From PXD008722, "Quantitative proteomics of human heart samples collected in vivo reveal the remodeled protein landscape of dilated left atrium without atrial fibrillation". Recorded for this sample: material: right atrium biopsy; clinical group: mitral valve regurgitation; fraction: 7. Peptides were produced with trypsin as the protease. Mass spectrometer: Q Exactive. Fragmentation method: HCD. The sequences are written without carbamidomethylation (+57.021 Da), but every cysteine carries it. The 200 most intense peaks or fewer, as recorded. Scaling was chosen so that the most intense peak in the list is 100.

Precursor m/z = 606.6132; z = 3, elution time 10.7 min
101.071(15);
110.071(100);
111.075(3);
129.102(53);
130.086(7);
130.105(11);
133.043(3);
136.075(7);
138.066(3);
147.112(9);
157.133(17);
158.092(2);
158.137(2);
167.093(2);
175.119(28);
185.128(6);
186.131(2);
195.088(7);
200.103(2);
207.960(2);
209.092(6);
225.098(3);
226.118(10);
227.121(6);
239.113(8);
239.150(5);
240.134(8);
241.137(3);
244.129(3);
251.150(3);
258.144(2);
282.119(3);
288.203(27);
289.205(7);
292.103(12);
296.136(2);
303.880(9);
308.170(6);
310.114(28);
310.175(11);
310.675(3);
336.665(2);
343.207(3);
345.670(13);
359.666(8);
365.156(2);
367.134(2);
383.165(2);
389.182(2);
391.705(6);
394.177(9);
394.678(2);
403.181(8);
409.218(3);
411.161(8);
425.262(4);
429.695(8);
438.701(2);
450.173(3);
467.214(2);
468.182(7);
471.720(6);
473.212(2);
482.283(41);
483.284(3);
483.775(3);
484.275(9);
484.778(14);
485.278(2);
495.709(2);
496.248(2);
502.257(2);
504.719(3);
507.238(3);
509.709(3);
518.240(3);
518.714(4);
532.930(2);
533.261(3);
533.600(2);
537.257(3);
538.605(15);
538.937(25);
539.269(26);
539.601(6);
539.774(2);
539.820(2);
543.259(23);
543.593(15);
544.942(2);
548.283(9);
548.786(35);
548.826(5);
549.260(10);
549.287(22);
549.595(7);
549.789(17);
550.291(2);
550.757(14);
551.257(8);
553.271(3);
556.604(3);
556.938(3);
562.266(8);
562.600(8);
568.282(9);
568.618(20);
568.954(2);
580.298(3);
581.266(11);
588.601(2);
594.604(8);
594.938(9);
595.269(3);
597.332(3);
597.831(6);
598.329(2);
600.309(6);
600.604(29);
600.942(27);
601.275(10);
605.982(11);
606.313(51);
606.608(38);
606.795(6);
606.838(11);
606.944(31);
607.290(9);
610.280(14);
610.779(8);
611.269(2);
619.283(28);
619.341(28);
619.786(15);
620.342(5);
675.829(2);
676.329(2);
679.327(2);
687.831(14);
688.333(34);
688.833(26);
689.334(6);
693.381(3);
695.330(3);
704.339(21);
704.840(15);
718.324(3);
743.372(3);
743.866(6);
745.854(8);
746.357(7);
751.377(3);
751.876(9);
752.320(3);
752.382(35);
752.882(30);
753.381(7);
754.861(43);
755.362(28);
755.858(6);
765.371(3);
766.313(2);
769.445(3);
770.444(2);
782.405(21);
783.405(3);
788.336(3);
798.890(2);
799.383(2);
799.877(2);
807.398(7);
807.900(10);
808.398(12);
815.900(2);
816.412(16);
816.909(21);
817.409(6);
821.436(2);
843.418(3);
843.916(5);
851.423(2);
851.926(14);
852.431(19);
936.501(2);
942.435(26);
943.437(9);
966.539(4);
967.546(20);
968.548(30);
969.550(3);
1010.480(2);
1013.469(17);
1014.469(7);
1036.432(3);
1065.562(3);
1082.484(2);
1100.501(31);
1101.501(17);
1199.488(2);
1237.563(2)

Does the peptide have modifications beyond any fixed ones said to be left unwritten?
No, there is none to report.

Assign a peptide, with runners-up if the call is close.
DGHTGLHSACYHGHIR
Match probability: 99%

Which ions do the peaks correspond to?
175.119 -> y1 +R, 288.203 -> y2 +I, 425.262 -> y3 +H, 482.283 -> y4 +G, 619.341 -> y5 +H, 310.175 -> y5(2+), 782.405 -> y6 +Y, 391.705 -> y6(2+), 942.435 -> y7 +C, 471.720 -> y7(2+), 1013.469 -> y8 +A, 507.238 -> y8(2+), 1100.501 -> y9 +S, 550.757 -> y9(2+), 1237.563 -> y10 +H, 619.283 -> y10(2+), 675.829 -> y11(2+) +L, 704.339 -> y12(2+) +G, 754.861 -> y13(2+) +T, 549.260 -> y14(3+) +H, 310.114 -> b3 +DGH, 411.161 -> b4 +T, 468.182 -> b5 +G, 581.266 -> b6 +L, 718.324 -> b7 +H, 359.666 -> b7(2+), 403.181 -> b8(2+) +S, 438.701 -> b9(2+) +A, 1036.432 -> b10 +C, 518.714 -> b10(2+), 1199.488 -> b11 +Y, 158.092 -> y1-NH3, 765.371 -> y6-NH3, 1082.484 -> y9-H2O, 610.280 -> y10-H2O(2+), 695.330 -> y12-H2O(2+), 745.854 -> y13-H2O(2+), 292.103 -> b3-H2O, 450.173 -> b5-H2O, 394.177 -> b8-H2O(2+), 429.695 -> b9-H2O(2+), 509.709 -> b10-H2O(2+), 282.119 -> a3, 383.165 -> a4, 553.271 -> a6, 600.604 -> prec-H2O(3+), 606.608 -> prec(3+), 167.093 -> GH-CO internal, 195.088 -> GH internal, 225.098 -> HS internal, 239.113 -> HT internal, 251.150 -> LH internal, 296.136 -> GHT internal, 308.170 -> GLH internal, 409.218 -> HTGL internal, 110.071 -> imm. H, 133.043 -> imm. C(cam), 136.075 -> imm. Y, 111.075 -> imm. H M+1, 289.205 -> y2 M+1, 310.675 -> y5(2+) M+1, 394.678 -> b8-H2O(2+) M+1, 483.284 -> y4 M+1, 549.595 -> y14(3+) M+1, 551.257 -> y9(2+) M+1, 600.942 -> prec-H2O(3+) M+1, 601.275 -> prec-H2O(3+) M+2, 606.944 -> prec(3+) M+1, 610.779 -> y10-H2O(2+) M+1, 619.786 -> y10(2+) M+1, 620.342 -> y5 M+1, 676.329 -> y11(2+) M+1, 704.840 -> y12(2+) M+1, 746.357 -> y13-H2O(2+) M+1, 755.362 -> y13(2+) M+1, 755.858 -> y13(2+) M+2, 783.405 -> y6 M+1, 943.437 -> y7 M+1, 1014.469 -> y8 M+1, 1101.501 -> y9 M+1